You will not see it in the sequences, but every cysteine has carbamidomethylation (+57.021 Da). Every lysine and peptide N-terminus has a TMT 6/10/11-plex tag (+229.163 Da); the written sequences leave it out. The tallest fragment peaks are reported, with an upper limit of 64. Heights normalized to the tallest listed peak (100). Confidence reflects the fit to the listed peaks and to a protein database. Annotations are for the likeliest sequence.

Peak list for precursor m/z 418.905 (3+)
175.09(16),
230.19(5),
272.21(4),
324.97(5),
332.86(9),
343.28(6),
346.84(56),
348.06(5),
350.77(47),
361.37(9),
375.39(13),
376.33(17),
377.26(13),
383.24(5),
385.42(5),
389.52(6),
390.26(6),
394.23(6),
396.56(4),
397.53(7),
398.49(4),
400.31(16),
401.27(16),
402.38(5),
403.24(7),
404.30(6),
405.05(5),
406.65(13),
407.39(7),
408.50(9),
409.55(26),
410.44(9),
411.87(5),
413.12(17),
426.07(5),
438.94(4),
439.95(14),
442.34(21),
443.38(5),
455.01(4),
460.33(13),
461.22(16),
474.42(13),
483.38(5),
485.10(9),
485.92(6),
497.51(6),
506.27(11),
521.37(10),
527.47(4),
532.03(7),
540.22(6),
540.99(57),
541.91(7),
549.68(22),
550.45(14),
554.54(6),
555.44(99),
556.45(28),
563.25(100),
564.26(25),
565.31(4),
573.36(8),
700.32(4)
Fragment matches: 175.09 -> y(1) +R | 506.27 -> y(4) +ESD | 563.25 -> y(5) +G | 700.32 -> y(6) +H | 350.77 -> y(6)²⁺ | 407.39 -> y(7)²⁺ +L | 343.28 -> b(1) +L | 442.34 -> b(2) +V | 555.44 -> b(3) +L | 346.84 -> b(4)²⁺ +H | 375.39 -> b(5)²⁺ +G | 439.95 -> b(6)²⁺ +E | 483.38 -> b(7)²⁺ +S | 540.99 -> b(8)²⁺ +D | 474.42 -> b(7)-H2O²⁺ | 527.47 -> a(3) | 413.12 -> p-H2O³⁺ | 443.38 -> b(2) iso1 | 556.45 -> b(3) iso1 | 564.26 -> y(5) iso1
Assignment: LVLHGESDR, probability 0.99
PTMs: only the fixed ones
Elemental formula: C51[13C]4H92N15[15N]O17
Calculated mass: 1253.6931 Da
Backbone bonds with an ion: 8 of 8
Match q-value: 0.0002
Residues whose order the peaks leave open: none

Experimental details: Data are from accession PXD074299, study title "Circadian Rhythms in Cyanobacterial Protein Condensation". Species: Synechococcus elongatus PCC 7942 = FACHB-805. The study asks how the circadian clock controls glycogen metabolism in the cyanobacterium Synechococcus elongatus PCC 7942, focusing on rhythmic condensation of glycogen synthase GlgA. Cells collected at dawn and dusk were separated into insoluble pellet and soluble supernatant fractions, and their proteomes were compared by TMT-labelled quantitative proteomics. Recorded for this sample: strain: PCC 7942; time: dawn; extract: soluble supernatant fraction. Proteolysis was carried out with trypsin. Instrument: Orbitrap Fusion Lumos (fragmentation by CID). Fragment masses are of low resolution, good to about 0.5 m/z.